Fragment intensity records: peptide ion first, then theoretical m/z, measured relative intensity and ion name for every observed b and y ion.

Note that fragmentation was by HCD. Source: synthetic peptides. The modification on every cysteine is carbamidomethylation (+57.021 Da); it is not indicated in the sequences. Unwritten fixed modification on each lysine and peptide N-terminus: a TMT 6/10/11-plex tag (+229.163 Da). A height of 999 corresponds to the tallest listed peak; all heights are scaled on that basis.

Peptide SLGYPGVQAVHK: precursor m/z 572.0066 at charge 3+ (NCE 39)
ion 1102.609: 80 "b9"
ion 1064.641: 50 "y8"
ion 1031.572: 50 "b8"
ion 903.514: 290 "b7"
ion 811.499: 90 "y5"
ion 804.445: 809 "b6"
ion 747.424: 30 "b5"
ion 683.440: 310 "y4"
ion 650.371: 999 "b4"
ion 612.403: 310 "y3"
ion 532.824: 50 "y8(2+)"
ion 513.335: 939 "y2"
ion 487.308: 360 "b3"
ion 430.286: 60 "b2"
ion 376.276: 709 "y1"
ion 342.224: 60 "y4(2+)"
ion 317.202: 70 "b1"
ion 306.705: 90 "y3(2+)"
ion 257.171: 619 "y2(2+)"

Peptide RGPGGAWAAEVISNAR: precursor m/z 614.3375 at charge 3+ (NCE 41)
ion 1455.734: 20 "y15"
ion 1281.690: 20 "b11"
ion 1244.638: 20 "y12"
ion 1187.617: 20 "y11"
ion 1182.622: 160 "b10"
ion 1116.580: 70 "y10"
ion 1053.579: 70 "b9"
ion 982.542: 110 "b8"
ion 930.500: 549 "y9"
ion 911.505: 170 "b7"
ion 859.463: 749 "y8"
ion 798.428: 50 "b14(2+)"
ion 788.426: 539 "y7"
ion 741.407: 20 "b13(2+)"
ion 725.426: 509 "b6"
ion 697.891: 40 "b12(2+)"
ion 659.383: 629 "y6"
ion 654.388: 150 "b5"
ion 641.349: 260 "b11(2+)"
ion 591.815: 999 "b10(2+)"
ion 560.315: 749 "y5"
ion 527.293: 549 "b9(2+)"
ion 491.775: 829 "b8(2+)"
ion 456.256: 819 "b7(2+)"
ion 447.231: 609 "y4"
ion 386.271: 110 "b1"
ion 363.216: 320 "b6(2+)"
ion 360.199: 90 "y3"
ion 327.698: 120 "b5(2+)"
ion 299.187: 30 "b4(2+)"
ion 280.661: 10 "y5(2+)"
ion 270.676: 10 "b3(2+)"
ion 246.156: 110 "y2"
ion 222.150: 40 "b2(2+)"
ion 193.639: 50 "b1(2+)"
ion 175.119: 470 "y1"

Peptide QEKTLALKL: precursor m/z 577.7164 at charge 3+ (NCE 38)
ion 1242.782: 74 "b7"
ion 1129.698: 111 "b6"
ion 1058.661: 74 "b5"
ion 887.613: 185 "y6"
ion 786.565: 259 "y5"
ion 687.460: 333 "y8(2+)"
ion 673.481: 629 "y4"
ion 622.939: 370 "y7(2+)"
ion 621.895: 444 "b7(2+)"
ion 602.444: 407 "y3"
ion 565.353: 999 "b6(2+)"
ion 529.834: 703 "b5(2+)"
ion 489.360: 481 "y2"
ion 487.271: 296 "b2"
ion 473.292: 555 "b4(2+)"
ion 422.768: 333 "b3(2+)"
ion 358.229: 370 "b1"